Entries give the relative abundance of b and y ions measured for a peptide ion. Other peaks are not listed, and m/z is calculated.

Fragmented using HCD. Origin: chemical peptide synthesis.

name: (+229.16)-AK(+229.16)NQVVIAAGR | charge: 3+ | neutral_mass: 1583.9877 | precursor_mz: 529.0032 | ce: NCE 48
Peak m/z|Intensity %|Ion
175.119|70|y1
232.140|10|y2
301.207|18|b1
303.178|15|y3
329.736|9|b2(2+)
374.215|26|y4
386.758|30|b3(2+)
450.787|100|b4(2+)
487.299|29|y5
500.321|76|b5(2+)
549.855|44|b6(2+)
586.367|36|y6
606.397|13|b7(2+)
642.901|4|y10(2+)
685.436|14|y7
813.494|8|y8
900.567|4|b4
927.537|7|y9

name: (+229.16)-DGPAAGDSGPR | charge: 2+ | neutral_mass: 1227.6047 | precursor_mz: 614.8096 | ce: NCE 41
Peak m/z|Intensity %|Ion
175.119|11|y1
272.172|6|y2
329.193|5|y3
345.197|36|b1
402.219|15|b2
416.225|100|y4
499.271|4|b3
570.308|21|b4
588.274|3|y6
641.346|11|b5
659.311|4|y7
698.367|7|b6
730.348|2|y8
813.394|36|b7
827.401|6|y9
884.422|51|y10
900.426|6|b8
957.448|7|b9
1054.500|3|b10

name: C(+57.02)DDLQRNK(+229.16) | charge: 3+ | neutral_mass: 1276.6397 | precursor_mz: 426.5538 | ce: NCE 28
Peak m/z|Intensity %|Ion
276.065|7|b2
323.714|21|y3(2+)
376.276|16|y1
387.743|46|y4(2+)
391.092|10|b3
394.671|1|b6(2+)
444.285|52|y5(2+)
451.693|1|b7(2+)
490.319|11|y2
501.798|100|y6(2+)
559.312|96|y7(2+)

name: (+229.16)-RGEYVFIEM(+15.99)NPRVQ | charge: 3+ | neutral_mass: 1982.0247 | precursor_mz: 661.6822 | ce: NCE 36
Peak m/z|Intensity %|Ion
147.076|18|y1
193.639|2|b1(2+)
246.145|5|y2
250.153|2|y4(2+)
286.671|28|b3(2+)
368.203|34|b4(2+)
386.271|3|b1
402.246|4|y3
417.737|56|b5(2+)
491.271|100|b6(2+)
499.299|46|y4
547.813|37|b7(2+)
572.335|8|b3
612.335|52|b8(2+)
613.342|32|y5
685.852|6|b9(2+)
735.399|14|b4
742.874|5|b10(2+)
760.377|14|y6
834.467|30|b5
889.420|20|y7
981.536|31|b6
1002.504|6|y8
1094.620|5|b7
1149.572|5|y9
1223.662|3|b8

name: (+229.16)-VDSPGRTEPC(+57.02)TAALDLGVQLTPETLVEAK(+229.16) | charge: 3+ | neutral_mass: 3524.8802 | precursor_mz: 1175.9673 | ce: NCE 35
Peak m/z|Intensity %|Ion
329.239|10|b1
376.276|32|y1
444.266|39|b2
447.313|36|y2
531.298|8|b3
536.285|4|b8(2+)
576.355|32|y3
675.424|25|y4
750.869|10|b12(2+)
786.388|19|b13(2+)
788.508|10|y5
842.930|12|b14(2+)
889.556|13|y6
900.443|88|b15(2+)
956.985|19|b16(2+)
985.496|58|b17(2+)
1018.598|8|y7
1035.030|25|b18(2+)
1071.563|8|b8
1099.060|40|b19(2+)
1115.651|100|y8
1155.602|17|b20(2+)
1206.125|14|b21(2+)
1216.699|30|y9
1329.783|14|y10
1457.841|9|y11
1613.931|5|y13
1684.853|9|b14
1799.880|8|b15

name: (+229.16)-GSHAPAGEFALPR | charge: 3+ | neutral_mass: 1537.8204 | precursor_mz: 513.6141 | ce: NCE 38
Peak m/z|Intensity %|Ion
175.119|6|y1
256.145|100|b3(2+)
272.172|17|y2
287.192|4|b1
291.664|30|b4(2+)
340.190|8|b5(2+)
374.224|34|b2
375.708|7|b6(2+)
385.256|8|y3
404.219|4|b7(2+)
456.293|19|y4
468.740|9|b8(2+)
479.261|16|y9(2+)
511.283|89|b3
542.275|3|b9(2+)
577.793|2|b10(2+)
582.320|57|b4
603.361|33|y5
732.404|8|y6
789.425|49|y7
860.462|45|y8
957.515|36|y9
1028.552|1|y10

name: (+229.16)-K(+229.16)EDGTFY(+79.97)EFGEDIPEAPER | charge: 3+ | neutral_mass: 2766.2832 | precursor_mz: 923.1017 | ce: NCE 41
Peak m/z|Intensity %|Ion
175.119|76|y1
358.739|13|b2(2+)
401.214|33|y3
416.252|100|b3(2+)
444.763|17|b4(2+)
472.251|80|y4
495.287|30|b5(2+)
568.821|36|b6(2+)
587.428|12|b1
601.294|17|y5
690.336|13|b7(2+)
698.347|94|y6
811.431|77|y7
831.498|29|b3
926.458|15|y8
978.937|13|b12(2+)
1112.522|23|y10

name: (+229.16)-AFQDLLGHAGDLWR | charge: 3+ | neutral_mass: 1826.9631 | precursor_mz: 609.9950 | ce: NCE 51
Peak m/z|Intensity %|Ion
175.119|36|y1
301.207|53|b1
361.198|7|y2
448.276|39|b2
474.282|25|y3
576.334|21|b3
589.309|2|y4
646.331|7|y5
691.361|100|b4
717.368|12|y6
804.445|8|b5
854.427|1|y7
911.448|3|y8
917.529|2|b6
974.551|2|b7

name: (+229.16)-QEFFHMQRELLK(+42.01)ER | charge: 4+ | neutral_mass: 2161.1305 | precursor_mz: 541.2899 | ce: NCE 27
Peak m/z|Intensity %|Ion
120.081|40|immonium F
175.119|10|y1
294.179|2|y4(2+)
304.162|2|y2
358.229|5|b1
445.227|5|b8(3+)
459.737|27|b5(2+)
461.250|51|y10(3+)
474.267|10|y3
487.271|40|b2
510.273|18|y11(3+)
525.257|5|b6(2+)
525.936|9|b10(3+)
557.322|36|y8(2+)
559.296|17|y12(3+)
563.631|7|b11(3+)
587.351|7|y4
589.287|2|b7(2+)
620.333|8|b12(3+)
622.843|100|y9(2+)
634.340|40|b3
663.347|9|b13(3+)
691.372|82|y10(2+)
700.435|4|y5
764.906|18|y11(2+)
781.408|35|b4
788.401|5|b10(2+)
829.478|3|y6
844.943|4|b11(2+)
902.962|3|y13(2+)

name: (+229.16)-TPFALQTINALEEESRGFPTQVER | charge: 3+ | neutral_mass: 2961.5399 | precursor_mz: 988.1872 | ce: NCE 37
Peak m/z|Intensity %|Ion
175.119|50|y1
304.162|5|y2
331.218|100|b1
403.230|5|y3
531.289|3|y4
575.339|13|b3
588.810|24|y10(2+)
646.376|34|b4
653.331|11|y11(2+)
717.852|18|y12(2+)
729.389|21|y6
759.460|21|b5
874.434|8|y15(2+)
876.457|5|y7
887.519|11|b6
931.456|8|y16(2+)
933.479|21|y8
1015.541|3|b16(2+)
1038.521|13|y18(2+)
1101.651|5|b8
1102.551|13|y19(2+)
1117.586|5|b18(2+)
1159.093|13|y20(2+)
1176.612|3|y10
1194.611|13|y21(2+)
1268.146|8|y22(2+)
1280.666|3|b21(2+)
1286.731|3|b10
1316.672|63|y23(2+)

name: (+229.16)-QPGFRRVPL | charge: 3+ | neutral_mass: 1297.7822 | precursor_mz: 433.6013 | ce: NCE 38
Peak m/z|Intensity %|Ion
120.081|20|immonium F
229.155|62|y2
358.229|100|b1
394.250|3|y6(2+)
408.240|12|b5(2+)
471.288|26|y8(2+)
484.324|9|y4
486.290|8|b6(2+)
512.303|21|b3
535.825|2|b7(2+)
659.371|4|b4
815.473|2|b5
941.568|3|y8

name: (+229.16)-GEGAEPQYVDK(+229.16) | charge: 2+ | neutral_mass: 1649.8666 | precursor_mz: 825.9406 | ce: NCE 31
Peak m/z|Intensity %|Ion
287.192|7|b1
376.276|96|y1
416.234|23|b2
473.256|6|b3
489.777|3|y6(2+)
491.303|22|y2
544.293|21|b4
590.371|13|y3
673.335|100|b5
753.434|13|y4
770.388|3|b6
881.493|2|y5
898.447|14|b7
978.546|87|y6
1061.510|12|b8
1107.588|9|y7
1160.578|12|b9
1178.625|3|y8
1235.647|13|y9
1275.605|51|b10
1364.690|3|y10